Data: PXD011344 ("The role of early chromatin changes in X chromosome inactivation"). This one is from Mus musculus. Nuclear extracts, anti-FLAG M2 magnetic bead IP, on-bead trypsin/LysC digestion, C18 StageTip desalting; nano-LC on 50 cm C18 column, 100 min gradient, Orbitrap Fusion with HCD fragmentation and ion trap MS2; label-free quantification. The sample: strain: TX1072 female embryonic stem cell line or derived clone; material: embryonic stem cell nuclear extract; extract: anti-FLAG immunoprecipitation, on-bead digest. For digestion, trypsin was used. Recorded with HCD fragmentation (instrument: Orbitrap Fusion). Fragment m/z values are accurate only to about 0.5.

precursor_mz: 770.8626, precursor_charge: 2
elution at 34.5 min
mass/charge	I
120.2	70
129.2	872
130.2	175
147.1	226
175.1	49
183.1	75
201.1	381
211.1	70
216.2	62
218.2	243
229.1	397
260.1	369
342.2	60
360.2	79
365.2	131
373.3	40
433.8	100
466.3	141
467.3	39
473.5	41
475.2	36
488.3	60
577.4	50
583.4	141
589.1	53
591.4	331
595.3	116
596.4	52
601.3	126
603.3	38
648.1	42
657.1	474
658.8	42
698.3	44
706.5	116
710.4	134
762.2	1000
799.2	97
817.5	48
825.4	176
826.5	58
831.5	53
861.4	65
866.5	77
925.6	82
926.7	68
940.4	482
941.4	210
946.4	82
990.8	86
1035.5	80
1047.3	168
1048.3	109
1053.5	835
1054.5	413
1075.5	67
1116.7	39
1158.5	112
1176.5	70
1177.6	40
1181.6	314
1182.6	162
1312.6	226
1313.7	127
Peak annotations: 147.1 [y1 +K], 218.2 [y2 +A], 365.2 [y3 +F], 466.3 [y4 +T], 595.3 [y5 +E], 710.4 [y6 +D], 825.4 [y7 +D], 940.4 [y8 +D], 1053.5 [y9 +L], 1181.6 [y10 +K], 591.4 [y10^2], 1312.6 [y11 +M], 657.1 [y11^2], 706.5 [y12^2 +V], 229.1 [b2 +EV], 360.2 [b3 +M], 488.3 [b4 +K], 601.3 [b5 +L], 831.5 [b7 +DD], 946.4 [b8 +D], 1075.5 [b9 +E], 1176.5 [b10 +T], 129.2 [y1-H2O], 577.4 [y5-H2O], 1035.5 [y9-H2O], 211.1 [b2-H2O], 342.2 [b3-H2O], 583.4 [b5-H2O], 698.3 [b6-H2O], 1158.5 [b10-H2O], 201.1 [a2], 762.2 [precursor-H2O^2], 120.2 [imm. F], 467.3 [y4+i], 596.4 [y5+i], 826.5 [y7+i], 941.4 [y8+i], 1054.5 [y9+i], 1177.6 [b10+i], 1182.6 [y10+i], 1313.7 [y11+i]
Peptide: EVMKLDDDETFAK (0.99)
Modifications: none
Mass error: -1.3 ppm
Bond coverage: 12 of 12
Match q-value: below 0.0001
Protein: Supervillin (Svil, Q8K4L3)
Residues: 1254-1266
Order not fixed by the main ion series: none